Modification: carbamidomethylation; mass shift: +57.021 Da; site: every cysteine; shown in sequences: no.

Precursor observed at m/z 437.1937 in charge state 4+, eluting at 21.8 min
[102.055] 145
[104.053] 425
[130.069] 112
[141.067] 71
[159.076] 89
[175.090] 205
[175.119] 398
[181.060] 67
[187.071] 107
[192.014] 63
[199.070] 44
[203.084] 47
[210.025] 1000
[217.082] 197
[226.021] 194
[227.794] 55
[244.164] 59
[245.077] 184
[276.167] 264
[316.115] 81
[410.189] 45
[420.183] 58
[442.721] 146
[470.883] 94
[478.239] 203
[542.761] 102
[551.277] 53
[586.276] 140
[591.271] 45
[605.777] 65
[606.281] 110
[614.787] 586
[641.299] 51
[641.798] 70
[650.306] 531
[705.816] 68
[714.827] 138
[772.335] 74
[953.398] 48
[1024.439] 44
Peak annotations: 175.12 = y1 +R | 276.17 = y2 +T | 591.27 = y5 +EGE | 442.72 = y7 2+ +HR | 478.24 = y8 2+ +A | 542.76 = y9 2+ +E | 586.28 = y10 2+ +S | 614.79 = y11 2+ +G | 410.19 = y11 3+ | 650.31 = y12 2+ +A | 714.83 = y13 2+ +E | 772.34 = y14 2+ +D | 203.08 = b2 +MA | 605.78 = y11-H2O 2+ | 641.30 = y12-H2O 2+ | 641.80 = y12-NH3 2+ | 705.82 = y13-H2O 2+ | 175.09 = a2 | 159.08 = int(AD-CO) | 187.07 = int(AD) | 199.07 = int(SE-H2O) | 217.08 = int(SE) | 245.08 = int(DE) | 316.12 = int(ADE) | 102.06 = Imm-E | 104.05 = Imm-M
Possible peptides:
1. MADEAGSEAHREGETR: 0.99
Formula: C67H108N24O29S
Precursor error: +1.3 ppm
Bond coverage: 11 of 15
Taxon: Mus musculus
Residues the ladder does not order: M1-A2, H10-R11, E12-E14

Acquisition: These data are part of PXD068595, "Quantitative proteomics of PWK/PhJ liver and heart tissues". The specimen is from Mus musculus. Sample conditions: strain: PWK/PhJ; material: heart. Protein cleavage by trypsin. The peptide ions were fragmented by HCD; the mass spectrometer was Orbitrap Exploris 480.